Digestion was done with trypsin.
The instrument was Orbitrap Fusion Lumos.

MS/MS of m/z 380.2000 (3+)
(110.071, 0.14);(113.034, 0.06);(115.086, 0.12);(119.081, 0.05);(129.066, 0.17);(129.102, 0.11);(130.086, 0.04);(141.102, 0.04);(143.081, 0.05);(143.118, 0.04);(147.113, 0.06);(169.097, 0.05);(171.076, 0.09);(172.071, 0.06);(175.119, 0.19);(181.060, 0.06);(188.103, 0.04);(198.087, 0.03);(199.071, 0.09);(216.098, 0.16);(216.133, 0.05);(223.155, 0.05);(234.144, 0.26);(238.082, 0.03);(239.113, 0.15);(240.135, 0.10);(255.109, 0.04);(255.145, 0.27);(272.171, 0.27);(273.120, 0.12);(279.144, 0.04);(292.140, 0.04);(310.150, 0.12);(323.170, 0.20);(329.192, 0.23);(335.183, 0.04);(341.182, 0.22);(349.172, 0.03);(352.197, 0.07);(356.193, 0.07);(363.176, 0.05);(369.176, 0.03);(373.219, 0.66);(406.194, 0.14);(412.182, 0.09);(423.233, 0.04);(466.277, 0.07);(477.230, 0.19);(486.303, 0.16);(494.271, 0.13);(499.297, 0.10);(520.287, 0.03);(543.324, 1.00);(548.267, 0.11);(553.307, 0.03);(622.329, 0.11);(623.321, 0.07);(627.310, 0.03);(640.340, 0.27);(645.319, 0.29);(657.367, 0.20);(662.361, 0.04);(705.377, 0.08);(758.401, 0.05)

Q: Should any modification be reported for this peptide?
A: Negative.

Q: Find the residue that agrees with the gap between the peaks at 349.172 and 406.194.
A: Between the peaks lies a gap of 57.022, matching glycine (G), for which the residue mass is 57.021.

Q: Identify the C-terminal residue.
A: It is lysine (K).

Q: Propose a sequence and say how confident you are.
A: {"AATHIPAAGDSK": "very strong, 99%"}

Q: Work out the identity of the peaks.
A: 645.319 y7, 234.144 y2, 477.230 y5, 406.194 y4, 110.071 imm. H, 494.271 b5, 310.150 int ATH, 115.086 a2, 129.102 y1-H2O, 548.267 y6, 240.135 int PAA, 412.182 int PAAGD, 352.197 int THI, 466.277 a5, 147.113 y1, 363.176 b4-H2O, 216.133 a3, 143.081 b2, 758.401 y8, 130.086 y1-NH3, 662.361 b7, 292.140 int ATH-H2O, 423.233 int ATHI, 627.310 y7-H2O, 349.172 y3

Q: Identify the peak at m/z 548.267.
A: The m/z 548.267 peak is y6, meaning the last 6 residues (AAGDSK), charge 1+.